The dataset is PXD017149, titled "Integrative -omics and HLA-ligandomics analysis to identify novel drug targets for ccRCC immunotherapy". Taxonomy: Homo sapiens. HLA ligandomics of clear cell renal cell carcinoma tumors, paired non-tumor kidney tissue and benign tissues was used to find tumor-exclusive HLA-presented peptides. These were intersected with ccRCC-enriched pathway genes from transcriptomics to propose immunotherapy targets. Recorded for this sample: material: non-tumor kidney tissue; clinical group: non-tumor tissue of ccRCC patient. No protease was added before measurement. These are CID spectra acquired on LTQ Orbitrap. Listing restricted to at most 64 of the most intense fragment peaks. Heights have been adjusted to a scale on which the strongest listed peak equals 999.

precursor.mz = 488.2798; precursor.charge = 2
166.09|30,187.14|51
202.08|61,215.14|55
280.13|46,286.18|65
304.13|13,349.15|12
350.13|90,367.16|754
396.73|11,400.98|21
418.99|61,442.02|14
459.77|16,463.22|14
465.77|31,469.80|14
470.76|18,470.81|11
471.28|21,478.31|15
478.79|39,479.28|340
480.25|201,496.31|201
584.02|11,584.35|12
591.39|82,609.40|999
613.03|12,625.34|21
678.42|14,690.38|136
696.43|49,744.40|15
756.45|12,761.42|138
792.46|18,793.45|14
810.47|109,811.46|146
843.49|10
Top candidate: TIAPIISNF
Confidence: confident, 99%
Modified residues: none
Calculated monoisotopic mass: 974.5437 Da
Precursor mass error: +1.4 ppm
Explained intensity: 88%
Backbone bonds with an ion: 6 of 8
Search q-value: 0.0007
Precursor neutral mass: 974.545 Da
Residues the ladder does not order: T1-I2, P4-I5
Peak assignments:
609.40: b6
367.16: y3
479.28: prec-H2O^2
480.25: y4
496.31: b5
761.42: y7
690.38: y6
810.47: b8
350.13: y3-NH3
591.39: b6-H2O
286.18: b3
202.08: int. SN
215.14: b2
187.14: a2
696.43: b7
280.13: y2
166.09: y1
792.46: b8-H2O
744.40: y7-NH3
478.31: b5-H2O
463.22: y4-NH3
793.45: b8-NH3
678.42: b7-H2O
349.15: y3-H2O